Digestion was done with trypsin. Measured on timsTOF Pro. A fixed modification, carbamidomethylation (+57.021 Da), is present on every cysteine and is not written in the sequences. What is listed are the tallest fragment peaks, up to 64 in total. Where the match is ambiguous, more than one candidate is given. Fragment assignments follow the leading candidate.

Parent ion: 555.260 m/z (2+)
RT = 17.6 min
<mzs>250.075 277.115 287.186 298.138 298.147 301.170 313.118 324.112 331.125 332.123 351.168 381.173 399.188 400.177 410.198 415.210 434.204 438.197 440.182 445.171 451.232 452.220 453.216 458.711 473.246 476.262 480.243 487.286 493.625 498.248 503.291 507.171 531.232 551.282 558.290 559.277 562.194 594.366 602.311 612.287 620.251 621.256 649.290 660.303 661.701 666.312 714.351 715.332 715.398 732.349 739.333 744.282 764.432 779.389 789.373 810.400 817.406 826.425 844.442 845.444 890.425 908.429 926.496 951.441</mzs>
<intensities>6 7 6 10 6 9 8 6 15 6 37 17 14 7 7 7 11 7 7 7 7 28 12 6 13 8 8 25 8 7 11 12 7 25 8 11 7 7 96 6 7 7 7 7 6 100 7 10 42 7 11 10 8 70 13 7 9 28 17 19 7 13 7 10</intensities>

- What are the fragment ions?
  351.168 (y3) | 452.220 (y4) | 551.282 (y5) | 666.312 (y6) | 779.389 (y7) | 908.429 (y8) | 331.125 (b3) | 434.204 (y4-18) | 487.286 (y5-64) | 602.311 (y6-64) | 649.290 (y6-17) | 715.398 (y7-64) | 844.442 (y8-64) | 890.425 (y8-18) | 313.118 (b3-18) | 845.444 (y8-64 13C)

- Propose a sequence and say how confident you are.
  SNEIDVTM(+15.99)GK - 99%

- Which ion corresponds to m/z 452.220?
  At m/z 452.220: y4, corresponding to the last 4 residues (TMGK), charge 1+.

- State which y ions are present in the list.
  y3, y4, y5, y6, y7 and y8.